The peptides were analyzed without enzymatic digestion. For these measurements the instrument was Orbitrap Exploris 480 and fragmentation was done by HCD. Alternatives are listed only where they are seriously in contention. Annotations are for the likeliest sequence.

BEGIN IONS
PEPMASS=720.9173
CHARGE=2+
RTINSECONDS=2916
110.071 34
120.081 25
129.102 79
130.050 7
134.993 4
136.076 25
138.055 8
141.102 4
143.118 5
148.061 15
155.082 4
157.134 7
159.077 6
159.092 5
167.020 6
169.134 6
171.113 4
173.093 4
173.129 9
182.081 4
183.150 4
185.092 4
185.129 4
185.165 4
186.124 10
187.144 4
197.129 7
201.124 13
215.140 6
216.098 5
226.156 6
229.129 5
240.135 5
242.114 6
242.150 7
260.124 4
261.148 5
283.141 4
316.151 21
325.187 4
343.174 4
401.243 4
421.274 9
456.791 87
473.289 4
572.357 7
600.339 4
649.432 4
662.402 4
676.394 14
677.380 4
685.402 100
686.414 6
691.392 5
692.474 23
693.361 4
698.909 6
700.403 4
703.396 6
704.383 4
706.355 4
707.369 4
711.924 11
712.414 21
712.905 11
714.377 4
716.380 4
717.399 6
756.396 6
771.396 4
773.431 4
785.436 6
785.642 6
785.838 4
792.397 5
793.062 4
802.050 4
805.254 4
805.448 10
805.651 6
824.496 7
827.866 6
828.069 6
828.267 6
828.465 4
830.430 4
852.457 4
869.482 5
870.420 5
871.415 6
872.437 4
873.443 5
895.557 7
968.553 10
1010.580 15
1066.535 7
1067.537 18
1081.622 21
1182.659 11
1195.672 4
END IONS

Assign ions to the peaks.
473.289 → y4
572.357 → y5 +V
421.274 → y7++ +RI
456.791 → y8++ +A
600.339 → y11++ +TAD
685.402 → y13++ +GL
242.150 → b3 +AGL
756.396 → b8
869.482 → b9 +I
968.553 → b10 +V
1081.622 → b11 +I
1195.672 → b12 +N
676.394 → b13++ +R
229.129 → y2-NH3
343.174 → y3-NH3
824.496 → y7-NH3
895.557 → y8-NH3
1010.580 → y9-NH3
1182.659 → y11-NH3
325.187 → b4-H2O
852.457 → b9-NH3
711.924 → prec-H2O++
712.414 → prec-NH3++

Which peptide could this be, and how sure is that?
1. AGLTADARIVINRA (99%)

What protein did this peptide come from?
Proteasome subunit alpha type-7 (PSMA7, O14818, Homo sapiens), residues 74 to 87.

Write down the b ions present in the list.
b3, b8, b9, b10, b11, b12 and b13.

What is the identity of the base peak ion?
The peak at m/z 685.402 is the ion y13++, which here means the last 13 residues (GLTADARIVINRA), charge 2+.